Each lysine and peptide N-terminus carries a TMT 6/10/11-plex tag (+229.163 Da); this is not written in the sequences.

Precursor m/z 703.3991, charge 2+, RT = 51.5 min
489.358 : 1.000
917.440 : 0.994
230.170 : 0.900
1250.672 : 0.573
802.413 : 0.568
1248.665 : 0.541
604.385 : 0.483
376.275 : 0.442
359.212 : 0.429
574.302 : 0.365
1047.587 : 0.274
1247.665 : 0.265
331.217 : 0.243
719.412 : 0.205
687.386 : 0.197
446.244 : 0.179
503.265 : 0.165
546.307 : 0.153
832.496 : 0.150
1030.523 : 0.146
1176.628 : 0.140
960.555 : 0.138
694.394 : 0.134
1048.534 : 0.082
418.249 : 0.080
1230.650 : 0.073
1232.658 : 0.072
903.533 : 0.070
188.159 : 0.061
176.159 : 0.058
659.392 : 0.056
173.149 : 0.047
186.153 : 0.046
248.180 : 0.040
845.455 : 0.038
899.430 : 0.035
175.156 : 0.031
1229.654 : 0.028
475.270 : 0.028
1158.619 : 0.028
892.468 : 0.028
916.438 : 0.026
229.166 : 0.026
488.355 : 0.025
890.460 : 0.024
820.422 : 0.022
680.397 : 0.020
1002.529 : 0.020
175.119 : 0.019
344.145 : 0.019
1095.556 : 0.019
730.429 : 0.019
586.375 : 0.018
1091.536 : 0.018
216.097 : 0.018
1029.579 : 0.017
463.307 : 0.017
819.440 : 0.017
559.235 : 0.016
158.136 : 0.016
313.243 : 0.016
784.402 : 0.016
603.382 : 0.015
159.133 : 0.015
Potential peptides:
1. ESGALDDLK (prob. 99%)
Elemental formula: C55[13C]8H106N12[15N]2O21
Calculated mass: 1404.7866 Da
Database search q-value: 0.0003
Stretches of unproven order: none
Fragment ions:
y(2): 489.36
b(7): 917.44
intact tag: 230.17
b(6): 802.41
y(3): 604.39
y(1): 376.28
b(1): 359.21
b(4): 574.30
y(8): 1047.59
a(1): 331.22
y(4): 719.41
b(5): 687.39
b(2): 446.24
b(3): 503.27
a(4): 546.31
y(5): 832.50
b(8): 1030.52
y(7): 960.56
prec-H2O^2: 694.39
a(2): 418.25
y(6): 903.53
a(5): 659.39
b(7)-H2O: 899.43
a(3): 475.27
a(8): 1002.53
int(LDD): 344.15
y(3)-H2O: 586.38
int(SGA): 216.10
y(8)-H2O: 1029.58
b(6)-H2O: 784.40

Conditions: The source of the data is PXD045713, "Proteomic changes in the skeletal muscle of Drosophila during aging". In terms of species, the sample is from Drosophila melanogaster. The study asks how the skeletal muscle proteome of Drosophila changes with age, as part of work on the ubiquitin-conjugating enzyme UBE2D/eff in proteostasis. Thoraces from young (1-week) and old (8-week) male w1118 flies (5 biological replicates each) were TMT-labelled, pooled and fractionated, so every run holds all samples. Conditions of this sample: run type: fraction series; strain: w1118; material: thorax (skeletal muscle), male; mixed conditions: age 1 week and 8 weeks; fraction: 4. Protease for the digest: trypsin. Note that the data were acquired on Orbitrap Fusion with HCD fragmentation.